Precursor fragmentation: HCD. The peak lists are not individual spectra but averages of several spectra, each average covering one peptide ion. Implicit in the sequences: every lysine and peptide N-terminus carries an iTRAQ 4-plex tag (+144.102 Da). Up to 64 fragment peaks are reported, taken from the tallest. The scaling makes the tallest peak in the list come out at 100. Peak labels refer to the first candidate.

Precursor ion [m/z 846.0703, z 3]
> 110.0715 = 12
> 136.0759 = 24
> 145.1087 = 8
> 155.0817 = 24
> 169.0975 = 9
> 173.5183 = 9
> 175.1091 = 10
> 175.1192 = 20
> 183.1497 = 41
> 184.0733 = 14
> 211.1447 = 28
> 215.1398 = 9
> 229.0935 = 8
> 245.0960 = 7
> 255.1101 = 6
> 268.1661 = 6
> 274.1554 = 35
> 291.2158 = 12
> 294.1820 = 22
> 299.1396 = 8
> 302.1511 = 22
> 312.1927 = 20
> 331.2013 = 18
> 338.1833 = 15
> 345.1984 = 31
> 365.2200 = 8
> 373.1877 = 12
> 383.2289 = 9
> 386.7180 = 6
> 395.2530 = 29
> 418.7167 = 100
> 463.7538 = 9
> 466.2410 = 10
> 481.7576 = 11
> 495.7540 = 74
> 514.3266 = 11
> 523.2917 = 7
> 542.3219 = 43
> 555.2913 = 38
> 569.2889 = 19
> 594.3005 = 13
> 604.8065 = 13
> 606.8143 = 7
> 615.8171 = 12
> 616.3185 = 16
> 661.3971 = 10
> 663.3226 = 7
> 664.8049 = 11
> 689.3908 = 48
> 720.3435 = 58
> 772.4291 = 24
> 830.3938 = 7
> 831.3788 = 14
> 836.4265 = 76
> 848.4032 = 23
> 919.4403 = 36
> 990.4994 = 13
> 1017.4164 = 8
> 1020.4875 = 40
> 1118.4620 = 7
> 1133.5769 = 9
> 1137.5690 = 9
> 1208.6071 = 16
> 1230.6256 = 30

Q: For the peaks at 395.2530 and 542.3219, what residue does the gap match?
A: Difference 147.0689, in line with phenylalanine (F) (residue mass 147.0684).

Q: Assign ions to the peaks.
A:
y1	175.1192
y2	338.1833
y3	466.2410
y4	594.3005
y8	1017.4164
y9	1118.4620
y11(2+)	664.8049
b2	395.2530
b3	542.3219
b4	689.3908
b4(2+)	345.1984
b5	836.4265
b5(2+)	418.7167
b7	990.4994
b7(2+)	495.7540
b8	1137.5690
b8(2+)	569.2889
b9	1208.6071
b9(2+)	604.8065
y5-98	663.3226
y6-98	720.3435
y7-98	848.4032
y8-98	919.4403
y9-98	1020.4875
y10-98	1133.5769
y11-98	1230.6256
y11-98(2+)	615.8171
b5-64	772.4291
a3	514.3266
a4	661.3971
int PG	155.0817
int AP	169.0975
int PL-28	183.1497
int PL	211.1447
int LT	215.1398
int M[Oxidation]P	245.0960
int PLT-18	294.1820
int PGF	302.1511
int PLT	312.1927
int PGFA	373.1877
int APLT	383.2289
Imm-H	110.0715
Imm-Y	136.0759
intact tag	145.1087
y11-98(2+) M+1	616.3185

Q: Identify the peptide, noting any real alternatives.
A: LHFFM[Oxidation]PGFAPLTAQGS[Phospho]QQYR
P(correct): 99%

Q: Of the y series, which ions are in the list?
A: y1, y2, y3, y4, y8, y9 and y11.